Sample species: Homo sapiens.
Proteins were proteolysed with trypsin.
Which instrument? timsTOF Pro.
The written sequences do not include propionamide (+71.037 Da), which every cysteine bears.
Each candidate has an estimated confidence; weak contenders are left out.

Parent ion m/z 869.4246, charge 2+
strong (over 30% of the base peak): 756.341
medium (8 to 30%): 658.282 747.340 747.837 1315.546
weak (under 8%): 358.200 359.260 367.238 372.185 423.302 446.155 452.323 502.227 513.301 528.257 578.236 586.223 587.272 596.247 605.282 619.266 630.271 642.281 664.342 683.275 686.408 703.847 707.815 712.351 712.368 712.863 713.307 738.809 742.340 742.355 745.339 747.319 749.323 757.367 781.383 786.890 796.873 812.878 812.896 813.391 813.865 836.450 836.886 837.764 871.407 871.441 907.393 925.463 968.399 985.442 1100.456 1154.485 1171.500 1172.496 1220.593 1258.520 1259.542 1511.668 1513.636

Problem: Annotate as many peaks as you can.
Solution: 756.34: y15 2+ | 747.84: y15-NH3 2+ | 1315.55: y13 | 658.28: y13 2+ | 747.34: y15-H2O 2+ | 812.88: y16 2+ | 1100.46: y10 | 813.39: y7 | 707.82: y14 2+ | 1511.67: y15 | 605.28: y5 | 985.44: y9 | 1172.50: y11 iso1 | 423.30: b4 | 1171.50: y11 | 587.27: y5-H2O | 1220.59: b13 | 742.36: y6 | 1154.49: y11-NH3 | 1258.52: y12 | 372.19: y3-H2O | 925.46: b10 | 968.40: y9-NH3

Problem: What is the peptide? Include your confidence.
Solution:
#1 LLPVGSADDGAHSQNEK - 99%

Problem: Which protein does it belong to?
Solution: Cytosolic non-specific dipeptidase (CNDP2, Q96KP4), residues 434 to 450.

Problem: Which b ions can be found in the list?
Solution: b4, b10 and b13.

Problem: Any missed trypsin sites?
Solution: None present.